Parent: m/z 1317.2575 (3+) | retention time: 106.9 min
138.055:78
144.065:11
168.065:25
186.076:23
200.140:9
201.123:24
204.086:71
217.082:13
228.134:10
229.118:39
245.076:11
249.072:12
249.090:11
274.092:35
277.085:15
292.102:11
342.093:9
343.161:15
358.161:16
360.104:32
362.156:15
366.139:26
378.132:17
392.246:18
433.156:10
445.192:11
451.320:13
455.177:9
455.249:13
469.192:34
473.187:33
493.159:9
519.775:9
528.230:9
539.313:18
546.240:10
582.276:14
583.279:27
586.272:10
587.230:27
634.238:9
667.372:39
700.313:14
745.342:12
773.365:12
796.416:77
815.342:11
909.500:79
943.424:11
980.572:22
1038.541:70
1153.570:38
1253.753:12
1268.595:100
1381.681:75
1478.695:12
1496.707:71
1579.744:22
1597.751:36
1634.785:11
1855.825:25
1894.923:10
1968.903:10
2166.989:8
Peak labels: 249.072 is y2 +DD | 362.156 is y3 +L | 392.246 is b1 +[TMTpro]-S | 539.313 is b2 +F | 667.372 is b3 +Q | 796.416 is b4 +E | 909.500 is b5 +L | 1038.541 is b6 +E | 1153.570 is b7 +D | 1268.595 is b8 +D | 1381.681 is b9 +L | 1496.707 is b10 +D | 1597.751 is b11 +T | 1478.695 is b10-H2O | 1579.744 is b11-H2O | 1855.825 is b13-H2O | 1968.903 is b14-H2O | 2166.989 is b16-CH4SO | 200.140 is IN-CO internal | 201.123 is DL-CO internal | 217.082 is DT internal | 228.134 is IN internal | 229.118 is DL internal | 245.076 is ED internal | 249.090 is TM[Oxidation] internal | 277.085 is M[Oxidation]E internal | 342.093 is EDD-H2O internal | 343.161 is DIN internal | 358.161 is LED internal | 360.104 is EDD internal | 378.132 is TM[Oxidation]E internal | 433.156 is DTTD internal | 445.192 is DLDT internal | 473.187 is LEDD internal | 493.159 is DTM[Oxidation]E internal
Assignment: [TMTpro]-SFQELEDDLDTM[Oxidation]ELEDIDTTDINLDEDILDD, very likely, 90%
Modified residues: a TMTpro tag on the N-terminus and oxidation on M12
Chemical formula: C159[13C]7H258N34[15N]2O72S
Precursor error: -0.6 ppm
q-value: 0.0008
Observed mass: 3948.751 Da
Order not shown by the fragments: M12-I28

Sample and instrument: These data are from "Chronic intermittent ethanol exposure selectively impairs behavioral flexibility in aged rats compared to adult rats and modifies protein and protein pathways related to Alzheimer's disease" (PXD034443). The biological source of the sample is Rattus norvegicus. Sample details: material: hippocampus; time: aged (70 weeks old at start); tmt mix: ethanol gavage and water gavage rats; fraction: 23. Proteins were subjected to digestion with trypsin. Recorded on Q Exactive HF.